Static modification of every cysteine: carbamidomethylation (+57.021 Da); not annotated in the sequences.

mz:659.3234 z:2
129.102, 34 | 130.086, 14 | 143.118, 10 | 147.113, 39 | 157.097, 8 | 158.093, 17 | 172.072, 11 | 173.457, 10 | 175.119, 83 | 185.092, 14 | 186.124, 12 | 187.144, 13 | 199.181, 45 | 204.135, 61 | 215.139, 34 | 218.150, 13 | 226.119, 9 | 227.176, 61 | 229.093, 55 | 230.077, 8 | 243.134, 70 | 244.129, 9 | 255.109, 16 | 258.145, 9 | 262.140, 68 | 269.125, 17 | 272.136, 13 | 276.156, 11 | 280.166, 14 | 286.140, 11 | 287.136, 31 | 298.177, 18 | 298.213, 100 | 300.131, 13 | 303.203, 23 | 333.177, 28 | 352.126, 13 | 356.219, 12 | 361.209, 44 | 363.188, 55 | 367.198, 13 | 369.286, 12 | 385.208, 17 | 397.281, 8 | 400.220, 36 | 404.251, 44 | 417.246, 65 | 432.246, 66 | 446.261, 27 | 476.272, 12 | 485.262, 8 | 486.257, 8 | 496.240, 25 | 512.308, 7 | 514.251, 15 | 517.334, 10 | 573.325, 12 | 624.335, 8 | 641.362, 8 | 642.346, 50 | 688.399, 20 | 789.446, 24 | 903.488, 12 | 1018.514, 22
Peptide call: GGNAN[Deamidated]NTGNITVGK (confidence 95%)
Formula: C52H88N18O22 | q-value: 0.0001 | Source protein: Autotransporter domain-containing protein (HMPREF0397_1414, D5RDX9) | Location: 1655-1668 | Neutral mass: 1316.632 Da | Order taken from the database: G1-N3, G8-N9
Assigned peaks: y1-H2O at 129.102; y1-NH3 at 130.086; y1 at 147.113; y2-H2O at 186.124; y2 at 204.135; b3 at 229.093; internal TVG at 258.145; a4 at 272.136; b4 at 300.131; y3 at 303.203; y4 at 404.251; y5 at 517.334; y7 at 688.399; y8 at 789.446; y9 at 903.488; y10 at 1018.514

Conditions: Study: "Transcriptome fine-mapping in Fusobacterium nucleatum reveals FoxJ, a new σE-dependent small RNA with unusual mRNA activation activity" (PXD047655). Species of origin: Fusobacterium nucleatum subsp. nucleatum ATCC 23726. Experimental condition: strain: ATCC 23726; material: cells; genome: NZ_CP028109.1. Proteins were subjected to digestion with trypsin. Instrument: Orbitrap Fusion; fragmentation: HCD.